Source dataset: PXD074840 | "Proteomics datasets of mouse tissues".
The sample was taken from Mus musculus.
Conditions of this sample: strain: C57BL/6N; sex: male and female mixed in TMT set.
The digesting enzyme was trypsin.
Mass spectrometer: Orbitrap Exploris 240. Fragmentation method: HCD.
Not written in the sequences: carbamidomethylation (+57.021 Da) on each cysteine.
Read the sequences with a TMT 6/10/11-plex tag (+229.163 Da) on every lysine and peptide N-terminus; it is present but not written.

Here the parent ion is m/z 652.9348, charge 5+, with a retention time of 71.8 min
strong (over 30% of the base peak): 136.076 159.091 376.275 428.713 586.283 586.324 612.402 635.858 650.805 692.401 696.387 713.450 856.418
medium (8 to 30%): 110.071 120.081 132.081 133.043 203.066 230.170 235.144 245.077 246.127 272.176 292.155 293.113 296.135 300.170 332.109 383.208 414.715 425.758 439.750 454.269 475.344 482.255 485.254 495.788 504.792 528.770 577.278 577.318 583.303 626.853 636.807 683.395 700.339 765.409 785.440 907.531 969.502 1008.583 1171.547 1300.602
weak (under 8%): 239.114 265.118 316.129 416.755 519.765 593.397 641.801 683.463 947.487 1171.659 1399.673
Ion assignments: 650.805 b(9)++, 159.091 imm. W, 136.076 imm. Y, 635.858 y(9)++, 586.324 y(8)++, 586.283 b(8)++, 612.402 y(3), 376.275 y(1), 428.713 b(5)++, 696.387 b(4), 713.450 y(4), 856.418 b(5), 692.401 y(10)++, 475.344 y(2), 700.339 b(10)++, 504.792 y(7)++, 583.303 b(3), 969.502 b(6), 454.269 y(6)++, 626.853 y(9)-H2O++, 1300.602 b(9), 577.318 y(8)-H2O++, 133.043 imm. C(cam), 332.109 int(SDE), 785.440 y(11)++, 110.071 imm. H, 293.113 int(YE), 577.278 b(8)-H2O++, 907.531 y(6), 485.254 b(6)++, 482.255 b(2), 292.155 b(3)++, 1008.583 y(7), 203.066 int(SD), 272.176 int(WL-CO), 495.788 y(7)-H2O++, 300.170 int(WL), 528.770 b(7)++, 245.077 int(DE), 230.170 whole tag, 425.758 y(5)++, 296.135 int(TGH), 683.395 y(10)-H2O++, 265.118 int(YT), 1399.673 b(10), 641.801 b(9)-H2O++, 316.129 int(EW), 519.765 b(7)-H2O++, 239.114 int(HT), 416.755 y(5)-H2O++
Sequences that fit:
- HDTLCISDEVYEWLVYTGHTHVK 99%
Modifications: only the fixed ones
Formula: C142[13C]8H224N34[15N]2O43S
Matched intensity: 89%
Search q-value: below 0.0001
Protein match: Kynurenine--oxoglutarate transaminase 3 (Kyat3, Q71RI9)
Location: 240-262
Organism: Mus musculus
Order not fixed by the main ion series: H1-D2, Y11-E12